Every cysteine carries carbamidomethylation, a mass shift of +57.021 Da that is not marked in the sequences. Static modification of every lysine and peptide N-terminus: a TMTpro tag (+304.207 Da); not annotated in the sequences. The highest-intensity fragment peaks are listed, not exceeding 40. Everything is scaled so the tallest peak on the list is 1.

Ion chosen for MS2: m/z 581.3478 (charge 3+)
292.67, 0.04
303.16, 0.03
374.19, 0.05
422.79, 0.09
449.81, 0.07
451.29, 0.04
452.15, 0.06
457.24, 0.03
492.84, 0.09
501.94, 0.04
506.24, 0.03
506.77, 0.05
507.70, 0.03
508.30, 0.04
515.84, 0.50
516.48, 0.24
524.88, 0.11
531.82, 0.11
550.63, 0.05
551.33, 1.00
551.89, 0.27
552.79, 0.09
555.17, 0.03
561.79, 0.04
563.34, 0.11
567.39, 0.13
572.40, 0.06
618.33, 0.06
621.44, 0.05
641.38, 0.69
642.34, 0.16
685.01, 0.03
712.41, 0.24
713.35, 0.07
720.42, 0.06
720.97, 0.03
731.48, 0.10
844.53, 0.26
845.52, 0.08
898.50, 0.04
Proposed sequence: IALELWAGPLAQR (confident, 99%)
Formula: C75[13C]7H133N19[15N]2O20; Calculated mass: 1741.0211 Da; Precursor mass error: +0.3 ppm; Intensity explained: 68%; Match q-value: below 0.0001; Neutral mass: 1741.022 Da; Stretches of unproven order: I1-E4, G8-L10, Q12-R13
Peak identities: y2+ (303.16), y3+ (374.19), b5++ (422.79), y8++ (449.81), y9++ (506.24), b6++ (515.84), b7++ (551.33), y5-NH3+ (567.39), y6+ (641.38), y6+ iso1 (642.34), b10++ (685.01), y7+ (712.41), y7+ iso1 (713.35), b11++ (720.42), b4+ (731.48), b5+ (844.53), b5+ iso1 (845.52), y8+ (898.50)

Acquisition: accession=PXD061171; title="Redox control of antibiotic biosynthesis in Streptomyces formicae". Origin (species): Streptomyces formicae. Sample conditions: material: whole-cell biomass; medium: SFM agar; time: 5 days growth. The proteins were cleaved with trypsin. Setup: Orbitrap Eclipse, CID. Expect fragment mass errors of up to 0.5 m/z.